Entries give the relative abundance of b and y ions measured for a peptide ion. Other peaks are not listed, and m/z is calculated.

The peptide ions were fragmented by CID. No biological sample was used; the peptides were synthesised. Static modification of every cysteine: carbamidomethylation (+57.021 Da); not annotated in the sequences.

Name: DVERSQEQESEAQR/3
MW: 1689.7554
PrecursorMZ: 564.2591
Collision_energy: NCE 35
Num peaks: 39
175.1190 5 y1
215.1026 18 b2
252.1323 1 y4++
294.1428 1 b5++
295.6483 5 y5++
303.1775 13 y2
344.1452 5 b3
358.1721 4 b6++
360.1696 4 y6++
374.2146 42 y3
422.6934 26 b7++
486.7227 63 b8++
488.7202 10 y8++
500.2463 9 b4
503.2572 33 y4
551.2440 92 b9++
552.7495 61 y9++
587.2784 8 b5
590.2892 92 y5
594.7600 29 b10++
596.2654 8 y10++
659.2813 22 b11++
674.3160 20 y11++
694.7999 12 b12++
715.3369 22 b6
719.3318 52 y6
738.8373 100 y12++
758.8292 24 b13++
788.3715 1 y13++
844.3795 23 b7
847.3904 14 y7
972.4381 9 b8
976.4330 3 y8
1101.4807 5 b9
1104.4916 1 y9
1188.5127 1 b10
1191.5237 1 y10
1317.5553 1 b11
1388.5924 1 b12

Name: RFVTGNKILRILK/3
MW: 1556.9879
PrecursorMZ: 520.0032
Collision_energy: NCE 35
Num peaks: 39
147.1128 1 y1
187.1441 1 y3++
202.1263 1 b3++
252.6501 1 b4++
260.1969 4 y2
265.1947 5 y4++
281.1608 1 b5++
304.1768 3 b2
321.7367 1 y5++
338.1823 1 b6++
373.2809 4 y3
378.2787 20 y6++
402.2298 4 b7++
403.2452 21 b3
442.3262 10 y7++
458.7718 62 b8++
499.3477 8 y8++
504.2929 28 b4
515.3138 2 b9++
527.8584 2 y9++
529.3820 12 y4
561.3143 18 b5
578.3823 10 y10++
593.3644 14 b10++
642.4661 100 y5
649.9064 24 b11++
675.3573 41 b6
701.4507 12 y12++
706.4484 80 b12++
755.5502 57 y6
803.4523 34 b7
883.6451 3 y7
916.5363 1 b8
997.6880 1 y8
1029.6204 1 b9
1054.7095 1 y9
1155.7572 1 y10
1185.7214 1 b10
1298.8055 1 b11

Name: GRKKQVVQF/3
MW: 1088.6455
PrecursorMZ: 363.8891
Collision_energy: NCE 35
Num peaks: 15
166.0863 18 y1
214.1299 1 b2
235.6635 1 b4++
294.1448 5 y2
299.6928 1 b5++
342.2248 1 b3
393.2133 1 y3
398.7612 9 b7++
462.7905 100 b8++
470.3198 1 b4
492.2816 1 y4
516.8193 1 y8++
598.3784 1 b5
697.4468 1 b6
796.5152 1 b7

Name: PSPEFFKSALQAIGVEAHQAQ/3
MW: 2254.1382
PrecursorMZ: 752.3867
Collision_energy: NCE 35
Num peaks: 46
218.1135 1 y2
242.1192 1 y4++
282.1448 1 b3
342.1590 2 y6++
346.1721 8 y3
411.1874 13 b4
417.2133 2 b7++
420.2039 2 y8++
460.7292 2 b8++
483.2310 12 y4
496.2478 3 b9++
512.2645 5 y10++
554.2681 19 y5
558.2559 17 b5
576.2938 6 y11++
616.8192 33 b11++
652.3377 49 b12++
668.3544 9 y13++
683.3107 24 y6
705.3243 87 b6
708.8797 91 b13++
775.9179 4 y15++
782.3792 20 y7
786.9247 45 b15++
833.4192 10 b7
839.4006 97 y8
849.4521 7 y16++
851.4460 56 b16++
886.9645 29 b17++
920.4512 7 b8
922.9863 7 y17++
952.4847 21 y9
955.4940 32 b18++
991.4883 5 b9
1019.5233 26 b19++
1023.5218 15 y10
1036.0339 100 y19++
1079.5500 3 y20++
1104.5724 7 b10
1151.5803 3 y11
1232.6310 6 b11
1264.6644 2 y12
1303.6681 7 b12
1335.7015 1 y13
1416.7522 1 b13
1473.7737 1 b14

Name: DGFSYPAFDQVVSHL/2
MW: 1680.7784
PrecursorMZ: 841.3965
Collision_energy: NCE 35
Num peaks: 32
269.1608 1 y2
320.1241 2 b3
356.1928 2 y3
399.2112 1 y7++
407.1561 2 b4
455.2613 3 y4
508.2640 1 y9++
554.3297 1 y5
556.7904 5 y10++
570.2195 8 b5
638.3220 6 y11++
667.2722 1 b6
681.8381 4 y12++
682.3882 4 y6
738.3093 2 b7
755.3723 3 y13++
775.8492 5 b14++
783.8830 1 y14++
797.4152 7 y7
885.3777 2 b8
944.4836 5 y8
1000.4047 1 b9
1015.5208 3 y9
1112.5735 100 y10
1128.4633 1 b10
1227.5317 3 b11
1275.6368 7 y11
1326.6001 2 b12
1362.6688 5 y12
1413.6321 1 b13
1509.7373 1 y13
1550.6910 1 b14

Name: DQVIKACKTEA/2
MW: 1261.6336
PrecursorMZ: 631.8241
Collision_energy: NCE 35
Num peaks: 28
219.0975 2 y2
244.0928 58 b2
320.1452 7 y3
328.1923 1 b6++
340.1576 1 y6++
343.1612 49 b3
404.2051 4 y7++
408.2076 1 b7++
448.2402 10 y4
456.2453 17 b4
460.7471 3 y8++
472.2551 6 b8++
510.2813 22 y9++
522.7789 18 b9++
574.3106 79 y10++
584.3402 5 b5
587.3002 100 b10++
608.2708 20 y5
655.3774 12 b6
679.3079 32 y6
807.4029 58 y7
815.4080 14 b7
920.4870 54 y8
943.5030 36 b8
1019.5554 23 y9
1044.5507 7 b9
1147.6140 1 y10
1173.5933 1 b10

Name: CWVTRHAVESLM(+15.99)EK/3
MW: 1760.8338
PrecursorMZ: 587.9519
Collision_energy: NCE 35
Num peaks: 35
212.0990 4 y3++
276.1554 5 y2
312.1571 4 y5++
347.1172 15 b2
352.1709 4 b5++
420.7003 33 b6++
423.1908 8 y3
426.2126 3 y7++
446.1856 8 b3
456.2189 65 b7++
461.7311 4 y8++
505.7531 49 b8++
530.2606 21 y9++
536.2748 8 y4
547.2333 9 b4
570.2744 95 b9++
608.3112 5 y10++
613.7904 10 b10++
623.3069 22 y5
658.8350 40 y11++
670.3324 9 b11++
703.3344 12 b5
708.3692 100 y12++
743.8501 5 b12++
752.3495 37 y6
801.4089 16 y13++
808.3714 19 b13++
840.3934 14 b6
851.4179 26 y7
911.4305 4 b7
922.4550 10 y8
1010.4989 4 b8
1059.5139 1 y9
1316.6627 1 y11
1339.6576 1 b11